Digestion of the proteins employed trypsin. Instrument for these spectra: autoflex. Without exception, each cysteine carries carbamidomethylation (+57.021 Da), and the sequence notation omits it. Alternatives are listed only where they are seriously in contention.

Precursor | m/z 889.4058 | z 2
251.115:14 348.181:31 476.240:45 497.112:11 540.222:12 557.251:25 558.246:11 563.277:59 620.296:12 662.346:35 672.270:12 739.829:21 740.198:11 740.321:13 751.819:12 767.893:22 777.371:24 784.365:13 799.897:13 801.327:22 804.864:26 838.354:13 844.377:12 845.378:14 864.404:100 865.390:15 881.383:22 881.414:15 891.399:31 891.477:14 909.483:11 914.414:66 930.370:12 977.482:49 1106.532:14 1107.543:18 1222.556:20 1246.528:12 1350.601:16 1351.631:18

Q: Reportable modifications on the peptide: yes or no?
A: None.

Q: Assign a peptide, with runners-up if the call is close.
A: AVEQEDELSDVSQGGSK
Match confidence: 0.99

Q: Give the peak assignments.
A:
476.240  y5+
540.222  b5-NH3+
557.251  b5+
563.277  y6+
662.346  y7+
672.270  b6+
739.829  y14++
777.371  y8+
801.327  b7+
845.378  y16-NH3++
864.404  y9+
914.414  b8+
977.482  y10+
1106.532  y11+
1107.543  y11+ isotope
1350.601  y13+

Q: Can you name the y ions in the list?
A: y5, y6, y7, y8, y9, y10, y11, y13 and y14.

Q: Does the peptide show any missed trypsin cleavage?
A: None were missed.

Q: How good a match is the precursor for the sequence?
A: Referenced to the computed m/z of 889.4080, the error is -2.4 ppm.